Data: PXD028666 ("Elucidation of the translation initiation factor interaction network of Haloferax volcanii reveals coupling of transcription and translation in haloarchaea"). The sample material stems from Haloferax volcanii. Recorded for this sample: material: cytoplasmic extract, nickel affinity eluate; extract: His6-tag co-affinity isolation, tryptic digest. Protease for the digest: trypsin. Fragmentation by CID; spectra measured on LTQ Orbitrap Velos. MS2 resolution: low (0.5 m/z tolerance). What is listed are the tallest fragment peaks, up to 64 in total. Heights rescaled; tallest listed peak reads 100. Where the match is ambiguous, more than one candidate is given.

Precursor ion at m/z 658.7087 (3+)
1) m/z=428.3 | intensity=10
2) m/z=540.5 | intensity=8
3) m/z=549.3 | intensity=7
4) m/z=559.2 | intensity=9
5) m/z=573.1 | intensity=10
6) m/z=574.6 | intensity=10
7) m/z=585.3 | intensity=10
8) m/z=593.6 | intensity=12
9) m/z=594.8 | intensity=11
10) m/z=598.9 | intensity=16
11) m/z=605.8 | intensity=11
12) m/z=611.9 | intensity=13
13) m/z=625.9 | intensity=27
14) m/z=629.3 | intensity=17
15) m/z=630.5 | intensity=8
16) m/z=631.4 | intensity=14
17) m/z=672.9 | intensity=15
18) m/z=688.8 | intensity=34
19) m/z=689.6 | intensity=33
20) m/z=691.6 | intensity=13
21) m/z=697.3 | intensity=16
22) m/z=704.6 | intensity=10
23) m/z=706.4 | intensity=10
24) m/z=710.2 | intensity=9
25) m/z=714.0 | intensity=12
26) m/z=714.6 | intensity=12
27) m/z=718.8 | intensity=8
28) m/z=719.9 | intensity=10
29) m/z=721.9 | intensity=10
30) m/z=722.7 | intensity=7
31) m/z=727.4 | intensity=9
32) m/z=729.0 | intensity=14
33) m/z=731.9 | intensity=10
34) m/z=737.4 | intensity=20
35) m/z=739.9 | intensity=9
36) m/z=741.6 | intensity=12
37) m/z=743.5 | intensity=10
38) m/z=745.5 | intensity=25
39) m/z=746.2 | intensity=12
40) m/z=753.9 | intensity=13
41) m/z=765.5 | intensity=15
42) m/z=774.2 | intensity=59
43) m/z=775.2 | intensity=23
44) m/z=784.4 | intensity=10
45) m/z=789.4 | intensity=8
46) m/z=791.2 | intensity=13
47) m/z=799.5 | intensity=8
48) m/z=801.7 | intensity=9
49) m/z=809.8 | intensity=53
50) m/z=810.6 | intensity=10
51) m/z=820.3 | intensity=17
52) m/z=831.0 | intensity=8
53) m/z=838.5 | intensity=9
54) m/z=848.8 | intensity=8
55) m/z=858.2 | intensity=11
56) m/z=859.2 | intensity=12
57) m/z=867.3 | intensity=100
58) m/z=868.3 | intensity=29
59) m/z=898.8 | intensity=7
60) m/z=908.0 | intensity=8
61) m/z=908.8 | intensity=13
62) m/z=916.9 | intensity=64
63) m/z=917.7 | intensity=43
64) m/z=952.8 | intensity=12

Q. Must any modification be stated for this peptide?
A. No, nothing to report.

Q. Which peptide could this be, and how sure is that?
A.
- AAVDAGLTPVKLNMVVFTK	0.99

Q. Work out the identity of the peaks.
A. b5 (428.3); y9(2+) (540.5); b13(2+) (625.9); y12(2+) (688.8); b14(2+) (691.6); y13(2+) (745.5); y14(2+) (774.2); y15(2+) (809.8); y7 (838.5); y16(2+) (867.3); y17(2+) (916.9)